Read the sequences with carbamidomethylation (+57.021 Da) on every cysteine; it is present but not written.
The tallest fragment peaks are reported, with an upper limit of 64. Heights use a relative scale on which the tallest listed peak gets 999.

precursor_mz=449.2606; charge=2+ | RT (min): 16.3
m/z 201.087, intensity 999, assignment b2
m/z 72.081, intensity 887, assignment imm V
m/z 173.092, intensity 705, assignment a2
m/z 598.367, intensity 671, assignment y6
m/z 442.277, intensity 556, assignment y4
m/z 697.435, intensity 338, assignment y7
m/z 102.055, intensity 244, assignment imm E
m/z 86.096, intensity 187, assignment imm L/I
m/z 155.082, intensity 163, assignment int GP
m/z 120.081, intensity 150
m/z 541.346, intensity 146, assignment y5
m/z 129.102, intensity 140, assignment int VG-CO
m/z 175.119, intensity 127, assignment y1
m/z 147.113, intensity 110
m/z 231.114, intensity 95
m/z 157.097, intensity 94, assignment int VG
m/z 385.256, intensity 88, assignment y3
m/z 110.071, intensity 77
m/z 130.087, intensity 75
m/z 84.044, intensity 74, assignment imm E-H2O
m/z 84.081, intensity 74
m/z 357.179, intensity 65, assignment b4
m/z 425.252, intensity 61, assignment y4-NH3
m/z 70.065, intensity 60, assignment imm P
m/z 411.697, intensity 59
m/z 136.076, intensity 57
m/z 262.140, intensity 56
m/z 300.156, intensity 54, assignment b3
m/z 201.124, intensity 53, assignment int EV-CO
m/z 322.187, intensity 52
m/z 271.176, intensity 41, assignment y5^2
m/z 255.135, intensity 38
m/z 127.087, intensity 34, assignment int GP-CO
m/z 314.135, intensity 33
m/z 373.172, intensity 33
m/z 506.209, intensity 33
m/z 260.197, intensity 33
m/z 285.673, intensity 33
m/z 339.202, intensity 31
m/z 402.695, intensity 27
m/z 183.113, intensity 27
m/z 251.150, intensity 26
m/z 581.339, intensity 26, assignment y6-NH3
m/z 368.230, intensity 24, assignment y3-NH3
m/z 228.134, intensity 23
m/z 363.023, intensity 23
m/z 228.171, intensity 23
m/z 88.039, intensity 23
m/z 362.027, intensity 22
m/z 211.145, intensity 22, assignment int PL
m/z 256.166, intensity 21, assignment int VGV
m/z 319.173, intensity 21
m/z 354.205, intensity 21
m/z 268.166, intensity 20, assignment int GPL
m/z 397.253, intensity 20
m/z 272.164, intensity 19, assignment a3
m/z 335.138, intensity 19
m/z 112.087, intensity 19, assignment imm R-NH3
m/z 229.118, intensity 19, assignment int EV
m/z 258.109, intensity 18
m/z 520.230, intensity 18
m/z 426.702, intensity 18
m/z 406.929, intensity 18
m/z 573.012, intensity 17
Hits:
  AEVGVGPLR | secure, 99%
PTMs: none
Calculated monoisotopic mass: 896.5080 Da
Explained intensity: 81%
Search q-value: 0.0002
Measured neutral mass: 896.507 Da
Residues the ladder does not order: A1-E2, P7-L8

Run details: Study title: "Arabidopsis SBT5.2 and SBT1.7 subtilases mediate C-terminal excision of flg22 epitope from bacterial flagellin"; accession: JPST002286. Sample conditions: organism: Arabidopsis thaliana; strain: Columbia; material: native 2D gel piece of submerged culture medium; genotype: wild type; medium: B5 liquid medium with 1% sucrose; extract: in-gel Lys-C/trypsin digest. Proteins were subjected to digestion with trypsin. MS/MS on Q Exactive, fragmentation by HCD.